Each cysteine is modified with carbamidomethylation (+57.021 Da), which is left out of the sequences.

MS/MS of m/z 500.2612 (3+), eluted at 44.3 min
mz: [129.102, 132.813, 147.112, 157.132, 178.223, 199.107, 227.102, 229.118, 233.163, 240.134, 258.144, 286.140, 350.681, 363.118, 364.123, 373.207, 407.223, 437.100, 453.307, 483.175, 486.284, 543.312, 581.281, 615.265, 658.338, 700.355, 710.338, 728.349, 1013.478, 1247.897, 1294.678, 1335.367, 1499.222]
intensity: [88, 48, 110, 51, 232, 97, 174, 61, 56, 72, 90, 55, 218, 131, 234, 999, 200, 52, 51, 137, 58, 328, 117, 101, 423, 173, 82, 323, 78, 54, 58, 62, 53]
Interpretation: LWHSGFLDGLPEK
ID confidence: 99%
Elemental formula: C71H103N17O19
Calculated mass: 1497.7616 Da
Share of listed intensity explained: 63%
Cleavages seen: 7 of 12
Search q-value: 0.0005
Observed mass: 1497.762 Da
Order not shown by the fragments: L1-G5, P11-E12
Ions assigned: y1+ +K 147.112 | y3+ +PE 373.207 | y5+ +GL 543.312 | y6+ +D 658.338 | b5+ 581.281 | b6+ +F 728.349 | b9+ +LDG 1013.478 | y1-H2O+ 129.102 | y2-H2O+ 258.144 | b6-H2O+ 710.338 | a6+ 700.355 | internal PE-CO 199.107 | internal PE 227.102 | internal LD 229.118 | internal LDG 286.140

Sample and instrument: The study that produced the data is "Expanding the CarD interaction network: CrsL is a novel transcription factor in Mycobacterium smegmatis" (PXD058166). The biological source of the sample is Mycolicibacterium smegmatis. Conditions of this sample: material: cells; genotype: CarD-FLAG; treatment: anhydrotetracycline induction; dose: 1 ng/mL anhydrotetracycline; time: stationary phase (24 h); medium: Middlebrook 7H9 with 0.2% glycerol and 0.05% Tween 80; extract: anti-FLAG immunoprecipitation eluate. Proteolysis was carried out with trypsin. MS/MS on Orbitrap Fusion Lumos, fragmentation by HCD.